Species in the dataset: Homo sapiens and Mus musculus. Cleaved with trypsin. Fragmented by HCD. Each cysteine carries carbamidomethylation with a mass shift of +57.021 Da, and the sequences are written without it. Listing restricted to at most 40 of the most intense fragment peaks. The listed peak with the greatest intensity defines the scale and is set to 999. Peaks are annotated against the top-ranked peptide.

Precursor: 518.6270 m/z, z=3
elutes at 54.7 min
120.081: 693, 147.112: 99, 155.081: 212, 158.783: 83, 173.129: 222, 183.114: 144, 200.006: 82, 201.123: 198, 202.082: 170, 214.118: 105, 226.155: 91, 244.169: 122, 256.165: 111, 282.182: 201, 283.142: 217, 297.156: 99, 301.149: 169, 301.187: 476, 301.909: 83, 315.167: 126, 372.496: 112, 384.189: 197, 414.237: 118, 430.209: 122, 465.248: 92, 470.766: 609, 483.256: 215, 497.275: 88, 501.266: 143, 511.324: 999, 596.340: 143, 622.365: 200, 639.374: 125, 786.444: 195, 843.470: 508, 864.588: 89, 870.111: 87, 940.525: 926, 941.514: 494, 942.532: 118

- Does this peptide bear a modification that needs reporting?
  No, nothing to report.

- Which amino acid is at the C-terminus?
  K (lysine).

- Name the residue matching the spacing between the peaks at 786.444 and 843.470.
  Between the peaks lies a gap of 57.026, matching glycine (G), for which the residue mass is 57.021.

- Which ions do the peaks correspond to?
  147.112 → y1 +K
301.187 → y3 +GP
511.324 → y5 +PI
256.165 → y5++
639.374 → y6 +Q
786.444 → y7 +F
843.470 → y8 +G
940.525 → y9 +P
470.766 → y9++
201.123 → b2 +VT
414.237 → b4 +VN
501.266 → b5 +S
226.155 → y2-H2O
183.114 → b2-H2O
282.182 → b3-H2O
483.256 → b5-H2O
596.340 → b6-H2O
173.129 → a2
155.081 → PG internal
202.082 → NS internal
214.118 → VN internal
283.142 → VNS-H2O internal
297.156 → TVN-H2O internal
301.149 → VNS internal
315.167 → TVN internal
430.209 → PGFQ internal
120.081 → imm(F)

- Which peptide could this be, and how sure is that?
  VTVNSLPGFQPIGPK (near certain)